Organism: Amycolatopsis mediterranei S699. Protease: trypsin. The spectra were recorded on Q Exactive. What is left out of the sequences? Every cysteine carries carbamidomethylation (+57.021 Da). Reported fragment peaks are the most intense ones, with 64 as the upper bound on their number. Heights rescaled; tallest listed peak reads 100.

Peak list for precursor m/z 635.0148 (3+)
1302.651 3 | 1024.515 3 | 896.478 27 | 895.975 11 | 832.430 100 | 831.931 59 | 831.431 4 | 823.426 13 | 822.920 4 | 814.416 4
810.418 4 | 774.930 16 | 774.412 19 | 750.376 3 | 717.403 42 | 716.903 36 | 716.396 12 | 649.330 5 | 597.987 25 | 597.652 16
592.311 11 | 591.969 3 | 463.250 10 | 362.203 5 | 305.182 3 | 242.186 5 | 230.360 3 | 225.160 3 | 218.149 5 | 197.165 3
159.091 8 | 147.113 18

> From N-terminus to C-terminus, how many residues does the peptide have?
Length: 17 residues.

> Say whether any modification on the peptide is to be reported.
No modification to report.

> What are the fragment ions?
147.113 = y1 +K, 218.149 = y2 +A, 305.182 = y3 +S, 362.203 = y4 +G, 463.250 = y5 +T, 649.330 = y6 +W, 750.376 = y7 +T, 716.396 = y13²⁺, 831.431 = y15²⁺ +DD, 242.186 = b2 +LK, 822.920 = y15-NH3²⁺, 225.160 = b2-NH3, 159.091 = imm(W)

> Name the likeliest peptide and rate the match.
LKDDLRPLTTTWTGSAK
Conf.: almost certain, 99%
Also possible: none in contention

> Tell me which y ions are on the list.
y1, y2, y3, y4, y5, y6, y7, y13 and y15.

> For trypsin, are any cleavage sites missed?
1 missed: after K2.

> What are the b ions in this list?
b2.